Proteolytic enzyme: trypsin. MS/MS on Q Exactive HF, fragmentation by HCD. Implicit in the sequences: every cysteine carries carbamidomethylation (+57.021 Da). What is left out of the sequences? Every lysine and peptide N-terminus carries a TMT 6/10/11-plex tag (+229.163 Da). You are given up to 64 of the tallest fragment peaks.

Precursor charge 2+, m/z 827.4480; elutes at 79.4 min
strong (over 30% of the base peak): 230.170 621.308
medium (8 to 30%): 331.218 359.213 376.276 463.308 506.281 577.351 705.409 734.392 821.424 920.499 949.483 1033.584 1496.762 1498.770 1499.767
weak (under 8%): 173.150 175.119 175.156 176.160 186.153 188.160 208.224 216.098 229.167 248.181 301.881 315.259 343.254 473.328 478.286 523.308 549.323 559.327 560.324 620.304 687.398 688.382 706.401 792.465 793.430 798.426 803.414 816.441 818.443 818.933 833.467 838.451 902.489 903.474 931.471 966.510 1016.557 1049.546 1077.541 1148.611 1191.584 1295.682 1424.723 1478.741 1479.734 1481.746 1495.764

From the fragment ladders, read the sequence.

For precursor m/z 827.4480 and charge 2+: neutral mass 1652.881 Da.

y series read C-terminus first; origin at water plus a proton (19.018):
y1 376.276: +357.258 = K(+229.16)
y2 463.308: +87.032 = S
y3 577.351: +114.043 = N
y4 705.409: +128.058 = Q
y5 833.467: +128.058 = Q
y6 920.499: +87.032 = S
y7 1033.584: +113.085 = L/I
y8 1148.611: +115.027 = D
y9 1295.682: +147.071 = F
From the last y ion to the intact peptide (MH+): 358.21 = E with the terminal +229.16

We read the b series from the N-terminus, starting from a proton (1.007):
b1 359.213: +358.206 = E with the terminal +229.16
b2 506.281: +147.068 = F
b3 621.308: +115.027 = D
b4 734.392: +113.084 = L/I
b5 821.424: +87.032 = S
b6 949.483: +128.059 = Q
b7 1077.541: +128.058 = Q
b8 1191.584: +114.043 = N
Mass difference, last b ion to MH+ minus H2O: 444.29 = tentatively K(+229.16) + S, order unknown

With a calculated mass of 1652.878 Da, EFDISQQNSK is the matched peptide. Telling L from I takes more than these masses.

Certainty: very high, 99%
Peak annotations:
376.28: y1
463.31: y2
577.35: y3
705.41: y4
833.47: y5
920.50: y6
1033.58: y7
1148.61: y8
1295.68: y9
359.21: b1
506.28: b2
621.31: b3
734.39: b4
821.42: b5
949.48: b6
1077.54: b7
1191.58: b8
560.32: y3-NH3
687.40: y4-H2O
688.38: y4-NH3
816.44: y5-NH3
902.49: y6-H2O
903.47: y6-NH3
1016.56: y7-NH3
803.41: b5-H2O
931.47: b6-H2O
331.22: a1
478.29: a2
706.40: a4
793.43: a5
1049.55: a7
818.44: parent-H2O^2
818.93: parent-NH3^2
216.10: internal-SQ
230.17: whole tag